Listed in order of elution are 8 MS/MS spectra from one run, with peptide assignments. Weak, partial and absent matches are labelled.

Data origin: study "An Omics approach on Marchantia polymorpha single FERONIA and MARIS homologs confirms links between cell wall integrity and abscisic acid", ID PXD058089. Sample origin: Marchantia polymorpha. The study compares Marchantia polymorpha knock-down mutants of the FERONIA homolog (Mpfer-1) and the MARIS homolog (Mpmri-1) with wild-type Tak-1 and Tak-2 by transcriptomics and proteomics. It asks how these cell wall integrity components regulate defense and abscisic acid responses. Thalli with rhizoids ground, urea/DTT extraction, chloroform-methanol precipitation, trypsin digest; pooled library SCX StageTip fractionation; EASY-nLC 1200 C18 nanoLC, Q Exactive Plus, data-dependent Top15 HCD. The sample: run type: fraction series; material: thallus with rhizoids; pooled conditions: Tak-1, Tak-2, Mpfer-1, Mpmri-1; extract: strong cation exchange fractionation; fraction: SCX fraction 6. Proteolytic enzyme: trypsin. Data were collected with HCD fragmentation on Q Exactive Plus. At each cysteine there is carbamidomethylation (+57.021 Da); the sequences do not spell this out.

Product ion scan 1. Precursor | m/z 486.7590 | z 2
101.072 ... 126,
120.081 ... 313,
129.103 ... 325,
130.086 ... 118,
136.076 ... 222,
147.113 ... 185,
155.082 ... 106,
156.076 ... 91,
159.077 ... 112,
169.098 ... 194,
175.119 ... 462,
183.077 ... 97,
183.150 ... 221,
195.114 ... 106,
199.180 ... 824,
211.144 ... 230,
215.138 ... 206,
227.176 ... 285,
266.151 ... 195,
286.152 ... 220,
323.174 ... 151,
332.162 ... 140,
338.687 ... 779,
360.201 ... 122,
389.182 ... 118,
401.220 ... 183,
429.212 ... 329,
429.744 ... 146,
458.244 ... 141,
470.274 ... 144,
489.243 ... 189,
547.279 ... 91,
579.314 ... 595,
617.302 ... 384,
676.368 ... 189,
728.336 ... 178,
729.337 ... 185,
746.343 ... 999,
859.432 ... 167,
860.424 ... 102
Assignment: LLEQENAR (confidence 0.99)
PTMs: none
Chemical formula: C40H69N13O15
Share of listed intensity explained: 37%
From protein: MIF4G domain-containing protein (Mp_4g13780, A0AAF6B9M2)
Location: 264-271
Organism: Marchantia polymorpha
Observed mass: 971.503 Da
What each peak is: y6+ = 746.343, a2+ = 199.180, y1+ = 175.119, y5+ = 617.302, b2+ = 227.176, y4+ = 489.243, y6-H2O+ = 728.336, y7+ = 859.432, immonium Q = 101.072, y3+ = 360.201

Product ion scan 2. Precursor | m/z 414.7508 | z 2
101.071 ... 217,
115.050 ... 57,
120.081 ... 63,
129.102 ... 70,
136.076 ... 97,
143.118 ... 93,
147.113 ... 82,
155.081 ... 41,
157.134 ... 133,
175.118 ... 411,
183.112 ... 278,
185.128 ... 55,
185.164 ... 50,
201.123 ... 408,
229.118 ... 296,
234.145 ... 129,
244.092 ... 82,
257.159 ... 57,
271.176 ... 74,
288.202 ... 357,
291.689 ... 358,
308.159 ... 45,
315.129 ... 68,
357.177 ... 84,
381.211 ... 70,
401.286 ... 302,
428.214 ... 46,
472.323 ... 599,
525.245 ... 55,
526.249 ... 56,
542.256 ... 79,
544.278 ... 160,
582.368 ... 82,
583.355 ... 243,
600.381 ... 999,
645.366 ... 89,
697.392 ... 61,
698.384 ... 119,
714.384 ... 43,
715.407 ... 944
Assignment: LDQALLR (confidence 0.65) / LDQALIR (confidence 0.35)
Mass alone cannot separate the I and L versions.
Observed mass: 827.487 Da
What each peak is (best match): y5+ = 600.381, y6+ = 715.407, y4+ = 472.323, y1+ = 175.118, a2+ = 201.123, y2+ = 288.202, y3+ = 401.286, b2+ = 229.118, y5-NH3+ = 583.355, immonium Q = 101.071, int AL-CO = 157.134, y6-NH3+ = 698.384, b3+ = 357.177, int DQ = 244.092, y2-NH3+ = 271.176, int DQA = 315.129, y6-H2O+ = 697.392, int AL = 185.128, b4+ = 428.214

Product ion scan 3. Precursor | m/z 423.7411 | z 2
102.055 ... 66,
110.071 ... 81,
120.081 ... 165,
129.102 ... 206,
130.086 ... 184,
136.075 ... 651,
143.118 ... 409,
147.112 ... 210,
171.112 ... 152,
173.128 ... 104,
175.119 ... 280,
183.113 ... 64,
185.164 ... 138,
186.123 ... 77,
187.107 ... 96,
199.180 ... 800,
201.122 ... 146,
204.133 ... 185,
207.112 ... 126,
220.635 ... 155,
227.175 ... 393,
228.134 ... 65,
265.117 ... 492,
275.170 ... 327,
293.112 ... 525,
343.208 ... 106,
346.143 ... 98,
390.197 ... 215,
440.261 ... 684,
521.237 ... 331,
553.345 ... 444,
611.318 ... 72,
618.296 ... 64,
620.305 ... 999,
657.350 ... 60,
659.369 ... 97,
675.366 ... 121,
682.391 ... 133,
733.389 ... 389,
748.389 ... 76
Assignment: ILVMDAGK (confidence 0.99)
PTMs: none
Chemical formula: C37H67N9O11S
Share of listed intensity explained: 45%
From protein: Uncharacterized protein (Mp_1g19940, A0AAF6AS35)
Location: 643-650
Organism: Marchantia polymorpha
Observed mass: 845.468 Da
What each peak is: y6+ = 620.305, a2+ = 199.180, b2+ = 227.175, y7+ = 733.389, y5+ = 521.237, y3+ = 275.170, y4+ = 390.197, y1+ = 147.112, y1-H2O+ = 129.102, y2+ = 204.133, y1-NH3+ = 130.086, int VMD = 346.143, y2-NH3+ = 187.107, y2-H2O+ = 186.123

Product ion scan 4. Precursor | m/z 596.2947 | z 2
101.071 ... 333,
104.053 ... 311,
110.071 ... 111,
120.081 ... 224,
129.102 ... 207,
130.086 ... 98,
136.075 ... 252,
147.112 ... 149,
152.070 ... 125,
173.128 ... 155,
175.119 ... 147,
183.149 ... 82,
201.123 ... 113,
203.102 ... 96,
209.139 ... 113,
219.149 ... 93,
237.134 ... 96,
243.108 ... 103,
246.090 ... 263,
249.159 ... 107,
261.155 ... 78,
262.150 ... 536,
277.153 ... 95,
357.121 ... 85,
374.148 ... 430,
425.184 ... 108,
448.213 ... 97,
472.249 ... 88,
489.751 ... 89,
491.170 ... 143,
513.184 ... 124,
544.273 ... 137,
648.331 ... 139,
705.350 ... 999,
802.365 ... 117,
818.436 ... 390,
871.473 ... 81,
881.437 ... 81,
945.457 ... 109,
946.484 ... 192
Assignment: MNQIGSLADSR (confidence 0.99)
PTMs: none
Chemical formula: C47H82N16O18S
Share of listed intensity explained: 61%
Observed mass: 1190.575 Da
What each peak is: y7+ = 705.350, y2+ = 262.150, b3+ = 374.148, y8+ = 818.436, immonium Q = 101.071, immonium M = 104.053, b2+ = 246.090, y9+ = 946.484, int SL-CO = 173.128, y1+ = 175.119, y6+ = 648.331, y5-NH3+ = 544.273, int SL = 201.123, int NQ = 243.108, y4+ = 448.213, b3-NH3+ = 357.121

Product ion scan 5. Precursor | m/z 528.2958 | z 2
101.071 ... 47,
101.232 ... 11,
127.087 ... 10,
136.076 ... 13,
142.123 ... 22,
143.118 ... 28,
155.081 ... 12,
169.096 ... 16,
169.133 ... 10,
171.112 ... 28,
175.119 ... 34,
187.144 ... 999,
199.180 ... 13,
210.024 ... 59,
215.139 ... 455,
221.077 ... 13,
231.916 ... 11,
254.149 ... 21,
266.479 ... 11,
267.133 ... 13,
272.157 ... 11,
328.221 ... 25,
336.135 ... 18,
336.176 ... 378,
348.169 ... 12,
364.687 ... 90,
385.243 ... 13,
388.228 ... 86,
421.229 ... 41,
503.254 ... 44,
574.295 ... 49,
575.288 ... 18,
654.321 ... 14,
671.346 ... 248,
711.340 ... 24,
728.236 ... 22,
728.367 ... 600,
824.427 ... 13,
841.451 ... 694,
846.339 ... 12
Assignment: TILGPADNVR (confidence 0.99)
PTMs: none
Chemical formula: C45H78N14O15
Share of listed intensity explained: 92%
From protein: mitochondrial processing peptidase (AXG93_3873s1270, A0A176VI01)
Location: 211-220
Organism: Marchantia polymorpha
Observed mass: 1054.577 Da
What each peak is: a2+ = 187.144, y8+ = 841.451, y7+ = 728.367, b2+ = 215.139, y6++ = 336.176, y6+ = 671.346, y7++ = 364.687, y3+ = 388.228, y5+ = 574.295, y4+ = 503.254, y8++ = 421.229, y1+ = 175.119, int LG = 171.112, int LG-CO = 143.118, b3+ = 328.221, y7-NH3+ = 711.340, int PA = 169.096, y6-NH3+ = 654.321, b4+ = 385.243, y8-NH3+ = 824.427, int GP = 155.081, int GP-CO = 127.087

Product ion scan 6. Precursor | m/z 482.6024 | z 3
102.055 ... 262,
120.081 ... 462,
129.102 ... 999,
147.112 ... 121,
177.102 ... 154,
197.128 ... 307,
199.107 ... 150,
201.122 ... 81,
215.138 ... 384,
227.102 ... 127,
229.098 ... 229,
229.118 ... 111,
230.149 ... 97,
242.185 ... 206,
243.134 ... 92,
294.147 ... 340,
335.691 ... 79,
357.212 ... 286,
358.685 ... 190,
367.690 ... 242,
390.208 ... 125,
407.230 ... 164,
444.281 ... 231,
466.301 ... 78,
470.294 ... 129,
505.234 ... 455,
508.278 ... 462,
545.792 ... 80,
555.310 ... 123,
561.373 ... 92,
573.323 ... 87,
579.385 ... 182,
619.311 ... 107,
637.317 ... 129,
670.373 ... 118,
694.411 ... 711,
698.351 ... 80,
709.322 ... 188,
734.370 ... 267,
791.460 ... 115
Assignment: ELLKLDPETLM[Oxidation]K (confidence 0.99)
PTMs: oxidation on M11
Chemical formula: C64H112N14O21S
Share of listed intensity explained: 76%
From protein: acetyl-CoA carboxytransferase (AXG93_223s1210, A0A176W7B8)
Location: 504-515
Organism: Marchantia polymorpha
Observed mass: 1444.785 Da
What each peak is: y1-H2O+ = 129.102, b6-H2O+ = 694.411, y4+ = 508.278, a2+ = 215.138, y2+ = 294.147, int KLD = 357.212, y6+ = 734.370, a1+ = 102.055, y6++ = 367.690, y4-CH4SO+ = 444.281, int LK = 242.185, y6-H2O++ = 358.685, b5-H2O+ = 579.385, y3+ = 407.230, int PE-CO = 199.107, int LKLD = 470.294, y5+ = 637.317, int PE = 227.102, y3-NH3+ = 390.208, y1+ = 147.112, y6-CH4SO+ = 670.373, b7-H2O+ = 791.460, int LD = 229.118, y5-H2O+ = 619.311, y2-CH4SO+ = 230.149, b2+ = 243.134, y5-CH4SO+ = 573.323, int LD-CO = 201.122, y9++ = 545.792, y6-CH4SO++ = 335.691, b4-H2O+ = 466.301

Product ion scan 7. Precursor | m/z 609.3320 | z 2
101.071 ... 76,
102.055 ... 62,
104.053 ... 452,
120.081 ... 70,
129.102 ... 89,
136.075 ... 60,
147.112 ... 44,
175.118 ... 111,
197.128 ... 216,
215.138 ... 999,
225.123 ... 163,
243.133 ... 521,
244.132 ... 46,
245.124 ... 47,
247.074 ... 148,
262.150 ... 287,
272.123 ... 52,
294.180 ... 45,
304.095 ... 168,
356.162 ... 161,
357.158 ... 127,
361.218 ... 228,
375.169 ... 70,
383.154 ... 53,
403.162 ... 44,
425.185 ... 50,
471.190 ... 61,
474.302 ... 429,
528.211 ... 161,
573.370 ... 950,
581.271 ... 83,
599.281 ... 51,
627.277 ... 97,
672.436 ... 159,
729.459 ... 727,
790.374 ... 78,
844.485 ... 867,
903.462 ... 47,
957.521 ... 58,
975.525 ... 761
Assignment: ELMDGVVLVSR (confidence 0.99)
PTMs: none
Chemical formula: C52H92N14O17S
Share of listed intensity explained: 86%
Observed mass: 1216.649 Da
What each peak is: a2+ = 215.138, y5+ = 573.370, y8+ = 844.485, y9+ = 975.525, y7+ = 729.459, b2+ = 243.133, immonium M = 104.053, y4+ = 474.302, y2+ = 262.150, y3+ = 361.218, int MDG = 304.095, b2-H2O+ = 225.123, b5-H2O+ = 528.211, b3-H2O+ = 356.162, y6+ = 672.436, int MD = 247.074, y1+ = 175.118, b6-H2O+ = 627.277, a1+ = 102.055, b4-H2O+ = 471.190, y9-H2O+ = 957.521, int DGV = 272.123, y2-NH3+ = 245.124, int MDGV = 403.162

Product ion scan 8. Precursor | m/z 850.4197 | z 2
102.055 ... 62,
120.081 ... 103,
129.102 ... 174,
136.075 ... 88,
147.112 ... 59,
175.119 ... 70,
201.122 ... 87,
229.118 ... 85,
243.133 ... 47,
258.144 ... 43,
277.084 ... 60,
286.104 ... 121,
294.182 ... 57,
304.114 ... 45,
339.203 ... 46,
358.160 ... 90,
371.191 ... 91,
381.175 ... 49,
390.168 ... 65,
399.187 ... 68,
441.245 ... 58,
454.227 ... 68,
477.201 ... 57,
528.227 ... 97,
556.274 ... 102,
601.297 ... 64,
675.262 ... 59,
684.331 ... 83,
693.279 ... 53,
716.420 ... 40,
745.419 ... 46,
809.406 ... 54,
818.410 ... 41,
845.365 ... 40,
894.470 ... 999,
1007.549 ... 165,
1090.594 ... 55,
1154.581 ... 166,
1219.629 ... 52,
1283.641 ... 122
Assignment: ESSLEM[Oxidation]IPLQDFFK (confidence 0.99)
PTMs: oxidation on M6
Chemical formula: C77H118N16O25S
Share of listed intensity explained: 82%
Observed mass: 1698.825 Da
What each peak is: y7+ = 894.470, y1-H2O+ = 129.102, y9+ = 1154.581, y8+ = 1007.549, y10+ = 1283.641, b3-H2O+ = 286.104, immonium F = 120.081, y4+ = 556.274, b5-H2O+ = 528.227, int SL = 201.122, y5+ = 684.331, b4-H2O+ = 399.187, int PLQD = 454.227, int LEM[Oxidation] = 390.168, int PLQDF = 601.297, a1+ = 102.055, int EM[Oxidation] = 277.084, b6-H2O+ = 675.262, y1+ = 147.112, y3+ = 441.245, int SLEM[Oxidation] = 477.201, y2+ = 294.182, y9-CH4SO+ = 1090.594, b6+ = 693.279, y10-CH4SO+ = 1219.629, int LE = 243.133, int PLQ = 339.203, b3+ = 304.114, precursor-CH4SO++ = 818.410